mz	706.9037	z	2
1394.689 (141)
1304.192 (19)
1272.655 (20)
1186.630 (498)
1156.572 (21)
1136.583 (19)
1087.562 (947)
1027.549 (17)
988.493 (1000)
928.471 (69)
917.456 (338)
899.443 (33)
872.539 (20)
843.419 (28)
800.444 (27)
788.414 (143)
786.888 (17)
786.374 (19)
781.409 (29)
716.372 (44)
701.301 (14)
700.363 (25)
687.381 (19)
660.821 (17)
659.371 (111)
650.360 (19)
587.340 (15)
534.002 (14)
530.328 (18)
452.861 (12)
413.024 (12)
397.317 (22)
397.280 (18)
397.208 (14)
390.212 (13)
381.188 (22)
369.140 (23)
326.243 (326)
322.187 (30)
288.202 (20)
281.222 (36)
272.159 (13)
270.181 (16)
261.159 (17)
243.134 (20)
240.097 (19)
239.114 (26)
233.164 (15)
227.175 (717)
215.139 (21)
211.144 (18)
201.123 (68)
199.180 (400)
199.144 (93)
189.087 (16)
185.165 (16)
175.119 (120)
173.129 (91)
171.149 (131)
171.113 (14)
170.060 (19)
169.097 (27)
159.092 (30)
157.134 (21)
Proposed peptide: LLVVAEEEELLR
Chance of being right: 99%
Modifications: none
Theoretical neutral mass: 1411.7922 Da
Error: +0.4 ppm
Backbone bonds with an ion: 10 of 11
Protein's organism: Mus musculus
Order not shown by the fragments: E9-L10
What each peak is: 175.119 (y1+ +R), 288.202 (y2+ +L), 530.328 (y4+ +EL), 659.371 (y5+ +E), 788.414 (y6+ +E), 917.456 (y7+ +E), 988.493 (y8+ +A), 1087.562 (y9+ +V), 1186.630 (y10+ +V), 650.360 (y11++ +L), 227.175 (b2+ +LL), 326.243 (b3+ +V), 899.443 (y7-H2O+), 199.180 (a2+), 171.113 (internal-VA), 171.149 (internal-VV-CO), 199.144 (internal-VV), 215.139 (internal-EL-CO), 243.134 (internal-EL), 270.181 (internal-VVA)

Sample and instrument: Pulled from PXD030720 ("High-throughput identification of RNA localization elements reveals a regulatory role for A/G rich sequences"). Taxon: Mus musculus. Sample details: material: RNA pull-down eluate from differentiated neuronal cell lysate; extract: desthiobiotinylated RNA affinity purification. Proteolysis was carried out with trypsin. The data come from Q Exactive HF. Fragments with a clear isotope pattern were recalculated as singly charged ions.